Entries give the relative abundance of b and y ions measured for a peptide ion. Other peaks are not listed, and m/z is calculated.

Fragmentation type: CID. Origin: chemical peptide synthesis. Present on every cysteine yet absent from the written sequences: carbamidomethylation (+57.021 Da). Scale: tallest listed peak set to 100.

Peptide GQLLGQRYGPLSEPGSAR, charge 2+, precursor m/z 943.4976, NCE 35
299.171 [3.0] b3
333.188 [2.0] y3
412.255 [1.0] b4
457.241 [2.0] y9^2+
469.277 [4.0] b5
487.262 [85.0] y5
535.791 [2.0] b10^2+
597.336 [2.0] b6
616.305 [4.0] y6
645.333 [2.0] y12^2+
700.370 [2.0] b13^2+
703.337 [10.0] y7
709.363 [3.0] y13^2+
737.873 [6.0] y14^2+
753.437 [10.0] b7
777.407 [2.0] b15^2+
794.416 [4.0] y15^2+
816.421 [2.0] y8
820.923 [2.0] b16^2+
850.958 [8.0] y16^2+
856.442 [4.0] b17^2+
913.474 [15.0] y9
914.987 [6.0] y17^2+
916.500 [10.0] b8
970.495 [23.0] y10
973.521 [8.0] b9
1070.574 [1.0] b10
1133.559 [28.0] y11
1183.658 [7.0] b11
1270.690 [7.0] b12
1399.733 [100.0] b13
1553.807 [3.0] b15
1640.839 [2.0] b16
1711.876 [10.0] b17

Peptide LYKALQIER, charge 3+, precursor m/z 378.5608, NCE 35
175.119 [2.0] y1
209.126 [2.0] y3^2+
273.156 [2.0] y4^2+
277.155 [6.0] b2
295.189 [2.0] b5^2+
304.162 [10.0] y2
359.218 [11.0] b6^2+
415.760 [1.0] b7^2+
417.246 [27.0] y3
429.264 [76.0] y7^2+
510.795 [100.0] y8^2+
545.304 [4.0] y4
589.371 [3.0] b5
717.429 [3.0] b6
729.425 [4.0] y6

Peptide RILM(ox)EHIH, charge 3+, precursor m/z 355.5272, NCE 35
156.077 [50.0] y1
203.614 [30.0] y3^2+
265.660 [20.0] b4^2+
269.161 [30.0] y2
270.192 [50.0] b2
341.652 [20.0] y5^2+
383.277 [100.0] b3
398.710 [50.0] b6^2+
406.220 [40.0] y3
455.252 [20.0] b7^2+
530.312 [10.0] b4
535.262 [30.0] y4

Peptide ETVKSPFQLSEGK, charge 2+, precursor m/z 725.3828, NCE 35
420.209 [9.1] y4
458.261 [6.1] b4
533.293 [6.1] y5
545.293 [9.1] b5
560.803 [18.2] y10^2+
610.338 [15.1] y11^2+
652.330 [3.0] b12^2+
660.862 [12.1] y12^2+
661.352 [12.1] y6
789.414 [3.0] b7
905.473 [78.8] y8
917.473 [6.1] b8
992.505 [100.0] y9
1030.557 [6.1] b9
1120.600 [15.1] y10
1246.631 [12.1] b11

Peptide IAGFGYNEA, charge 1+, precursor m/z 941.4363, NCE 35
333.140 [3.0] y3
389.218 [2.0] b4
446.240 [3.0] b5
496.204 [9.0] y4
553.225 [11.0] y5
609.303 [22.0] b6
700.294 [16.0] y6
723.346 [19.0] b7
757.315 [61.0] y7
828.352 [16.0] y8
852.389 [100.0] b8

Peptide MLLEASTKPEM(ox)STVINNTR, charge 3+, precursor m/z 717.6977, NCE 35
245.132 [13.0] b2
276.167 [3.0] y2
309.172 [1.0] y5^2+
358.216 [12.0] b3
390.210 [4.0] y3
409.230 [2.0] y7^2+
437.739 [1.0] b8^2+
452.746 [2.0] y8^2+
486.265 [2.0] b9^2+
487.258 [17.0] b4
504.252 [25.0] y4
526.264 [3.0] y9^2+
558.296 [16.0] b5
590.785 [2.0] y10^2+
617.337 [100.0] y5
624.304 [16.0] b11^2+
639.311 [23.0] y11^2+
645.328 [10.0] b6
667.820 [5.0] b12^2+
703.359 [17.0] y12^2+
746.375 [9.0] b7
753.883 [23.0] y13^2+
767.878 [26.0] b14^2+
797.399 [63.0] y14^2+
817.453 [6.0] y7
824.420 [15.0] b15^2+
832.917 [75.0] y15^2+
874.470 [13.0] b8
881.442 [5.0] b16^2+
897.439 [65.0] y16^2+
904.485 [7.0] y8
938.463 [11.0] b17^2+
953.981 [87.0] y17^2+
988.987 [4.0] b18^2+
1010.523 [7.0] y18^2+
1100.566 [1.0] b10
1247.601 [1.0] b11
1277.615 [2.0] y11
1435.681 [1.0] b13

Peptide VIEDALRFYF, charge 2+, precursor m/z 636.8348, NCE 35
213.160 [6.0] b2
329.150 [18.0] y2
342.202 [3.0] b3
399.229 [7.0] b7^2+
457.229 [4.0] b4
472.764 [13.0] b8^2+
476.218 [13.0] y3
528.266 [10.0] b5
530.759 [4.0] y8^2+
554.295 [100.0] b9^2+
587.301 [3.0] y9^2+
632.319 [2.0] y4
745.403 [15.0] y5
797.452 [43.0] b7
816.440 [7.0] y6
931.467 [11.0] y7
944.520 [60.0] b8
1060.510 [31.0] y8
1107.583 [52.0] b9